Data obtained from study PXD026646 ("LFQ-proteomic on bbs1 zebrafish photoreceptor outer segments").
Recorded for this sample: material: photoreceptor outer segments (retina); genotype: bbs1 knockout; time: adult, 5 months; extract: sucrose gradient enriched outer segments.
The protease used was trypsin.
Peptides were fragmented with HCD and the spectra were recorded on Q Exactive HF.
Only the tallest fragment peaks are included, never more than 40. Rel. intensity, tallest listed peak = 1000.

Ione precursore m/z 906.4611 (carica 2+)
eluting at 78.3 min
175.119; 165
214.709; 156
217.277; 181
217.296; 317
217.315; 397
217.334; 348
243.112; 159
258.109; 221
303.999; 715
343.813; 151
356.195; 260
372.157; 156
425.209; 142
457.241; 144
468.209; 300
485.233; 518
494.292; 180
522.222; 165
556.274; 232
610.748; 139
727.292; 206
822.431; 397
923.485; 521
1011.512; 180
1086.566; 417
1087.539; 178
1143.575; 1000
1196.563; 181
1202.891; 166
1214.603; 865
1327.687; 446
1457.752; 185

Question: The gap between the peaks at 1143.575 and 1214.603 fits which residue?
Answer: They sit 71.028 apart, and that matches alanine (A) (residue mass 71.037).

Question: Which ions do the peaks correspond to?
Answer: 494.292 y4, 822.431 y8, 923.485 y9 +T, 1086.566 y10 +Y, 1143.575 y11 +G, 1214.603 y12 +A, 1327.687 y13 +L, 356.195 b3 +INQ, 485.233 b4 +E, 468.209 b4-17, 457.241 a4, 258.109 QE internal

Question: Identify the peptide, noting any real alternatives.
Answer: INQELAGYTGGDVSFLK
Match confidence: 0.99
Close rivals: none close

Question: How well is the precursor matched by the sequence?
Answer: Referenced to the computed m/z of 906.4623, the error is -1.4 ppm.

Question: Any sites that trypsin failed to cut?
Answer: Zero missed sites.

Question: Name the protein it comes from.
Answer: Sorting and assembly machinery component 50 homolog A (samm50a, Q803G5), residues 281 to 297.

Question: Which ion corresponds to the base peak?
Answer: The signal at m/z 1143.575 corresponds to y11, namely the last 11 residues (GYTGGDVSFLK), charge 1+.